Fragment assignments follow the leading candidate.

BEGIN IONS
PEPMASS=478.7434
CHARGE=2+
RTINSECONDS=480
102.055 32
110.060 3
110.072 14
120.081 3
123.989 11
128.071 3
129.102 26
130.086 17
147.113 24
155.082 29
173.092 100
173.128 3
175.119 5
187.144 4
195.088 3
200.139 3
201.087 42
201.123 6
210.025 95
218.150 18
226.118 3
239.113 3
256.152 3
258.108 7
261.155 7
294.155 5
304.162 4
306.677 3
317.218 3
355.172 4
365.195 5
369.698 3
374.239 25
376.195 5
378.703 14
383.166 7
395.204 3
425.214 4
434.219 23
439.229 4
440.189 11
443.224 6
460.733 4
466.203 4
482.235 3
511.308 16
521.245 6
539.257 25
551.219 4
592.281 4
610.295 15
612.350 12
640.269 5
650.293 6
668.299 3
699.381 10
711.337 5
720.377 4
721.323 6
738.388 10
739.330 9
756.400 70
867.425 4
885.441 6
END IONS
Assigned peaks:
147.113: y(1)
218.150: y(2)
317.218: y(3)
374.239: y(4)
256.152: y(5) 2+
612.350: y(6)
306.677: y(6) 2+
699.381: y(7)
756.400: y(8)
378.703: y(8) 2+
885.441: y(9)
443.224: y(9) 2+
201.087: b(2)
258.108: b(3)
640.269: b(7)
739.330: b(8)
129.102: y(1)-H2O
130.086: y(1)-NH3
200.139: y(2)-H2O
201.123: y(2)-NH3
738.388: y(8)-H2O
369.698: y(8)-H2O 2+
867.425: y(9)-H2O
434.219: y(9)-H2O 2+
721.323: b(8)-H2O
173.092: a(2)
711.337: a(8)
195.088: HG internal
239.113: TH internal
294.155: HGV internal
365.195: HGVA internal
383.166: GSTH internal
395.204: THGV internal
102.055: imm E
110.072: imm H
Best hit: AEGSTHGVAK
Certainty: very high, 99%
Mods: none
Elemental formula: C39H65N13O15
Theoretical neutral mass: 955.4723 Da
Mass error: -0.1 ppm
Share of listed intensity explained: 65%
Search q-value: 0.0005
Stretches of unproven order: none

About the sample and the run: Protein digestion was performed with trypsin. The experiment used Q Exactive as its mass spectrometer.